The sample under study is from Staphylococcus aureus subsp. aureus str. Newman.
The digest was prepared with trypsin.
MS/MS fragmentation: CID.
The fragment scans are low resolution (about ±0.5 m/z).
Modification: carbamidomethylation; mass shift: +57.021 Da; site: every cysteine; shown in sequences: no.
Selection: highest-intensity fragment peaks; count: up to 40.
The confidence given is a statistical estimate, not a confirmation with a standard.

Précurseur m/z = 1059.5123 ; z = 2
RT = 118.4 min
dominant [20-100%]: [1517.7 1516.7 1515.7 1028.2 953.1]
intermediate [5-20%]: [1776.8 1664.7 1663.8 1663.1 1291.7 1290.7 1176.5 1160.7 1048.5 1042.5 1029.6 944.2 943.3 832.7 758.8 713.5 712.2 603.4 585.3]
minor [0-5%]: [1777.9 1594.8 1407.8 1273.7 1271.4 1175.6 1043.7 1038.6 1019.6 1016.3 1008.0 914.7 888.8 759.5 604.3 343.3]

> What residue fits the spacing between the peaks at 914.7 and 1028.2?
Gap: 113.5 | Match: asparagine (N) | Residue mass: 114.0

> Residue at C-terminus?
It is lysine (K).

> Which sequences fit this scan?
TLQIM(ox)PQDFNSDGFFITK
Assignment confidence: confident, 99%

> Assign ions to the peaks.
1515.7 [y13], 1028.2 [y9], 603.4 [b5], 758.8 [y13++], 1176.5 [a10], 585.3 [b5-H2O], 1291.7 [b11], 712.2 [y6], 1290.7 [y11], 888.8 [y15++], 1175.6 [y10], 914.7 [y8], 604.3 [b5 isotope]

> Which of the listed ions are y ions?
y6, y8, y9, y10, y11, y13 and y15.